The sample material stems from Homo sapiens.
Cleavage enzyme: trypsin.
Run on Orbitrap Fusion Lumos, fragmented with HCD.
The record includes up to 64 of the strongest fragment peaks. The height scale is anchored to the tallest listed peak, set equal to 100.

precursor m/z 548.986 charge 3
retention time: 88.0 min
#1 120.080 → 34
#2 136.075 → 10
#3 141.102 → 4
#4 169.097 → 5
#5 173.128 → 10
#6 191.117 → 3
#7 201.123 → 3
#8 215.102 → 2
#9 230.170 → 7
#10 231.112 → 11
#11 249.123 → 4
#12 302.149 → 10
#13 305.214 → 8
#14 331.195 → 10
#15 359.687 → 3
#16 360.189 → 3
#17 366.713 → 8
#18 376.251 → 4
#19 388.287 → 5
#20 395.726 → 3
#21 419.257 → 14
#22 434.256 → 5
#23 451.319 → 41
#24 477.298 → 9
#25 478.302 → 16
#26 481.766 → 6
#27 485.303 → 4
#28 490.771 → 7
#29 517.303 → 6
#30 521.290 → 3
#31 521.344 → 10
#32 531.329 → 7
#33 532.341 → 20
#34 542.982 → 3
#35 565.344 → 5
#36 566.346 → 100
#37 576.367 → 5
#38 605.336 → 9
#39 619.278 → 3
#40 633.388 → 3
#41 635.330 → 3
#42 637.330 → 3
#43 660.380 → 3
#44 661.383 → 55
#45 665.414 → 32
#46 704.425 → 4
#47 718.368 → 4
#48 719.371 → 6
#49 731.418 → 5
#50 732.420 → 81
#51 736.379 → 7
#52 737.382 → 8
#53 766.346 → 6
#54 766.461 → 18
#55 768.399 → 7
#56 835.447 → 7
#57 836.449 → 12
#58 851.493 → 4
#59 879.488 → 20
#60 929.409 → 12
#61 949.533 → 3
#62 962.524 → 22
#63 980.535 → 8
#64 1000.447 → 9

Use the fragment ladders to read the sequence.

The precursor appears at m/z 548.986 with charge 3+; its neutral mass is 1643.936 Da.

From the C-terminus, the y series, with water plus one proton (19.018) as its origin:
y1 451.319: +432.301 = K(+304.21)
y2 566.346: +115.027 = D
y3 665.414: +99.068 = V
y4 766.461: +101.047 = T
What remains between the final y ion and the whole peptide (MH+)? 878.48 = an unresolved gap

b ions read from the N-terminal end; the starting point is a proton (1.007):
b1 419.257: +418.250 = N with the terminal +304.21
b2 532.341: +113.084 = L/I
b3 661.383: +129.042 = E
b4 732.420: +71.037 = A
b5 879.488: +147.068 = F
b6 980.535: +101.047 = T
How far from the last b ion to MH+ minus water? 646.40 = an unresolved gap

Peptide: (tmtpro)-NLEAFTVDK(tmtpro) | calculated mass: 1643.938 Da. Telling L from I takes more than these masses.

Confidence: high
Marked peaks:
  566.346 y2
  732.420 b4
  661.383 b3
  451.319 y1
  120.080 Imm-F
  665.414 y3
  962.524 b6-H2O
  879.488 b5
  532.341 b2
  766.461 y4
  419.257 b1
  231.112 FT-H2O internal
  173.128 TV-CO internal
  605.336 y8-NH3++
  305.214 whole tag
  980.535 b6
  249.123 FT internal
  851.493 a5
  704.425 a4
  201.123 TV internal
  633.388 a3
  542.982 prec-H2O+++
  215.102 VD internal